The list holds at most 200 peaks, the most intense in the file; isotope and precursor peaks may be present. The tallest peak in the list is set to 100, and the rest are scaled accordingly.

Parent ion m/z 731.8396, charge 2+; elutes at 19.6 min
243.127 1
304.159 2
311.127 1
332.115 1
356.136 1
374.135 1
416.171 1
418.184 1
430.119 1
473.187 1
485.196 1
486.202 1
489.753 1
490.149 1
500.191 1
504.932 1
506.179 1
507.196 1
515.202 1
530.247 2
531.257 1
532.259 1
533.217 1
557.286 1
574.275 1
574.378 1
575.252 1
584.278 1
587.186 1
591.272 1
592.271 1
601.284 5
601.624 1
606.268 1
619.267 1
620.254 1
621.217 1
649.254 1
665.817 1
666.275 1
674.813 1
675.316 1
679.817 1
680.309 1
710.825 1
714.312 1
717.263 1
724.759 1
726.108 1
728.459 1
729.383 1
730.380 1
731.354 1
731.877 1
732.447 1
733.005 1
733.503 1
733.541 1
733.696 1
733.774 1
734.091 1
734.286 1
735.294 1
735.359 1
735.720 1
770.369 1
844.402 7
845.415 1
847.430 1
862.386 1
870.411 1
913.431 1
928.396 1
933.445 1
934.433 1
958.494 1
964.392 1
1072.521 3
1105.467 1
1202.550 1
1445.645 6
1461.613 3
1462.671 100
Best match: NFEDIDKAPEER
Confidence in the match: 99%
Modifications: none
Calculated monoisotopic mass: 1461.6736 Da
Error: -6.1 ppm
Bond coverage: 8 of 11
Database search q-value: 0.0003
Measured neutral mass: 1461.665 Da
Marked peaks: y2 at 304.159; b3-NH3 at 374.135; y3-NH3 at 416.171; b4 at 506.179; y4 at 530.247; a5 at 591.272; a5+i at 592.271; y5 at 601.284; b5 at 619.267; y11-H2O^2 at 665.817; y11^2 at 674.813; y11^2+i at 675.316; b6-NH3 at 717.263; y6 at 729.383; y6+i at 730.380; b6 at 734.286; b6+i at 735.294; y7 at 844.402; b7 at 862.386; y9 at 1072.521

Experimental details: Protease used: trypsin.